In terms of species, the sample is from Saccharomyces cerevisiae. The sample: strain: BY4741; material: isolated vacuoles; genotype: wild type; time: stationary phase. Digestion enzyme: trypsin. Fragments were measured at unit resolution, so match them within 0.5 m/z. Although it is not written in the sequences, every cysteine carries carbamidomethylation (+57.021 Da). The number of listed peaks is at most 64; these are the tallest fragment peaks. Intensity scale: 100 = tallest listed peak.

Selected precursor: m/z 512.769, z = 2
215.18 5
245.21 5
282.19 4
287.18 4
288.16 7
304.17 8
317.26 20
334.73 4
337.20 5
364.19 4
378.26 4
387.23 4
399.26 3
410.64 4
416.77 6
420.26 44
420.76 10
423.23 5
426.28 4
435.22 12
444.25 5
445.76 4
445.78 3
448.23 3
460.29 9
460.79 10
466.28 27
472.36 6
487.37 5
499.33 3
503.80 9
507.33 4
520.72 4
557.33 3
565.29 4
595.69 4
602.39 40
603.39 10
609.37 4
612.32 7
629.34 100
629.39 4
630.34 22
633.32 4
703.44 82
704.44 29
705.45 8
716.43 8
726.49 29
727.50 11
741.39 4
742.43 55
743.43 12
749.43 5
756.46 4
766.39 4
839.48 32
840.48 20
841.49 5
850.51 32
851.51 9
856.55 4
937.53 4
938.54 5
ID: SSFTDAVLGK (confidence 0.99)
Explained intensity: 33% | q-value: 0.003 | Organism: Saccharomyces cerevisiae | Order not shown by the fragments: L8-K10
Peaks accounted for: 317.26 is y3, 487.37 is y5, 602.39 is y6, 703.44 is y7, 850.51 is y8, 937.53 is y9, 423.23 is b4, 609.37 is b6, 399.26 is y4-NH3, 460.29 is y9-H2O²⁺, 304.17 is b3-H2O, 503.80 is parent-H2O²⁺, 603.39 is y6 isotope, 704.44 is y7 isotope, 851.51 is y8 isotope